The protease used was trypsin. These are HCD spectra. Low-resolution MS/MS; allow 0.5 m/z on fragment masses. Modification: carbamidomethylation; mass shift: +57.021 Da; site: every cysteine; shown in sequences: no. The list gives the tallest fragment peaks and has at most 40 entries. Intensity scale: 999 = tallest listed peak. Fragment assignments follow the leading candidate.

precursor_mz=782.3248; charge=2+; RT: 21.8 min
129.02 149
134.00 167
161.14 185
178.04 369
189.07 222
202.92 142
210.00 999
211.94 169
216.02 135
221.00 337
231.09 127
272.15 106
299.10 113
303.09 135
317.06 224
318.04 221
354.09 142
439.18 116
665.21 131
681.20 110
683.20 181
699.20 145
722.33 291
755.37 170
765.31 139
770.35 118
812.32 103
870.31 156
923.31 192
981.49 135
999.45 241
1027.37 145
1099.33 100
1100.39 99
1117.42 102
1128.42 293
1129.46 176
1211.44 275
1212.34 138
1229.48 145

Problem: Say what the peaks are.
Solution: y1 (134.00), a2 (161.14), b2 (189.07), y2 (221.00), b3-H2O (299.10), b3 (317.06), a7 (755.37), b7-H2O (765.31), b8 (870.31), b9 (999.45), y10-NH3 (1117.42), b10 (1128.42), b10+i (1129.46), b11-H2O (1211.44), b11-H2O+i (1212.34), b11 (1229.48)

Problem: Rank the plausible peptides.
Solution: TSQLTDHSEETNSD
Confidence: almost certain

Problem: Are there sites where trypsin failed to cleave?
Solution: None present.

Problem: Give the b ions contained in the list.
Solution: b2, b3, b8, b9, b10 and b11.

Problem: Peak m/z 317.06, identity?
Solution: m/z 317.06 is labelled b3, which refers to the first 3 residues (TSQ), charge 1+.

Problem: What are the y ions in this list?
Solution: y1 and y2.